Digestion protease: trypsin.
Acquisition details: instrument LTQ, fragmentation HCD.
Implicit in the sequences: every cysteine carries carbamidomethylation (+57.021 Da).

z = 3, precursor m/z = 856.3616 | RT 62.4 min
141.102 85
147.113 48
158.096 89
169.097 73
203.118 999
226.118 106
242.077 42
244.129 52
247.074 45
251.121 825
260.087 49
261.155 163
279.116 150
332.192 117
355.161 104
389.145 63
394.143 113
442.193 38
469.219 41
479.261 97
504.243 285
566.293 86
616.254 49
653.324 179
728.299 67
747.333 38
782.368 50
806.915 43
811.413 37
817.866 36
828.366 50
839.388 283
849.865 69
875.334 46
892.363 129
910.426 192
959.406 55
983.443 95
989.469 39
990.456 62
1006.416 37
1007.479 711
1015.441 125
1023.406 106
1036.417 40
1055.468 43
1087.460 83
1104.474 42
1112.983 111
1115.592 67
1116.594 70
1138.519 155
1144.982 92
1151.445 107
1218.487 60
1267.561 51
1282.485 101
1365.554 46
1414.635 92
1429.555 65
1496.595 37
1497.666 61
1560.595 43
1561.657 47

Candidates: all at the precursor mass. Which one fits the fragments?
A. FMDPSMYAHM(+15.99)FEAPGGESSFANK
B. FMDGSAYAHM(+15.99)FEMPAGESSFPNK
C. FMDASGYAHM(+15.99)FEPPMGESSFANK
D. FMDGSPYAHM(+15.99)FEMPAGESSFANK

Choice D (FMDGSPYAHM(+15.99)FEMPAGESSFANK).

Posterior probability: 99%
Peaks accounted for: 141.102 int. PA-CO, 147.113 y1, 169.097 int. PA, 226.118 int. PAG, 242.077 int. DGS-H2O, 244.129 y2-NH3, 247.074 int. MD, 251.121 a2, 260.087 int. DGS, 261.155 y2, 279.116 b2, 332.192 y3, 355.161 int. PAGE, 394.143 b3, 442.193 int. PAGES, 469.219 int. PYAH, 479.261 y4, 504.243 y10²⁺, 566.293 y5, 616.254 int. PYAHM(+15.99), 653.324 y6, 782.368 y7, 817.866 y15-CH4SO²⁺, 839.388 y8, 849.865 y15²⁺, 910.426 y9, 983.443 y18-CH4SO²⁺, 989.469 y10-H2O, 990.456 y10-NH3, 1006.416 b9, 1007.479 y10, 1015.441 y18²⁺, 1055.468 y20-CH4SO²⁺, 1087.460 y20²⁺, 1112.983 y21-CH4SO²⁺, 1138.519 y11, 1144.982 y21²⁺, 1267.561 y12, 1365.554 b12-CH4SO, 1414.635 y13, 1429.555 b12, 1496.595 b13-CH4SO, 1497.666 y14-CH4SO, 1560.595 b13, 1561.657 y14